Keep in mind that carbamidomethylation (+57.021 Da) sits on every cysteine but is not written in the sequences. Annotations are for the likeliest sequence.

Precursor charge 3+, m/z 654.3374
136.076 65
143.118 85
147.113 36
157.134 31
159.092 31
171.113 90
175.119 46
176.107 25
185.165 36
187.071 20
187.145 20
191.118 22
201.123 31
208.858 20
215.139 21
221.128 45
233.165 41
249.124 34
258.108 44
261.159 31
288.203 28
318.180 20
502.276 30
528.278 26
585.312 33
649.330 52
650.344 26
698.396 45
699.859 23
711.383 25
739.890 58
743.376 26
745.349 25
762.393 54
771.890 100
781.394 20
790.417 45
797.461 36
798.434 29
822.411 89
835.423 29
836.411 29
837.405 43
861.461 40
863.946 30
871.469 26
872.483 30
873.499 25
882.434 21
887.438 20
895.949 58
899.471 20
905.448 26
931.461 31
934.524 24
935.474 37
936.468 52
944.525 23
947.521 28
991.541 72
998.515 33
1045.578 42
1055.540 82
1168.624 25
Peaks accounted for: 175.119 is y1 +R | 502.276 is y5 | 762.393 is y7 +IM[Oxidation] | 861.461 is y8 +V | 998.515 is y9 +H | 1055.540 is y10 +G | 528.278 is y10++ | 1168.624 is y11 +I | 649.330 is y12++ +E | 699.859 is y13++ +T | 743.376 is y14++ +S | 771.890 is y15++ +G | 822.411 is y16++ +T | 895.949 is y17++ +F | 931.461 is y18++ +A | 171.113 is b2 +VA | 318.180 is b3 +F | 585.312 is y6-CH4SO | 698.396 is y7-CH4SO | 797.461 is y8-CH4SO | 934.524 is y9-CH4SO | 991.541 is y10-CH4SO | 711.383 is y14-CH4SO++ | 739.890 is y15-CH4SO++ | 790.417 is y16-CH4SO++ | 863.946 is y17-CH4SO++ | 887.438 is y17-NH3++ | 899.471 is y18-CH4SO++ | 143.118 is a2
Candidate: VAFTGSTEIGHVIM[Oxidation]QAAGR
Probability correct: 99%
Modified residues: oxidation on M14
Calculated mass: 1959.9836 Da
Mass error: +3.4 ppm
Explained intensity: 55%
Bond coverage: 14 of 18
Neutral mass: 1959.990 Da

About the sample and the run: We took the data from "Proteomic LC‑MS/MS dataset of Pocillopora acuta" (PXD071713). The sample derives from Pocillopora acuta. Recorded for this sample: material: whole larvae (pool of 10); time: stage 4 settler. The proteins were cleaved with trypsin. The peptide ions were fragmented by HCD; the mass spectrometer was Q Exactive HF.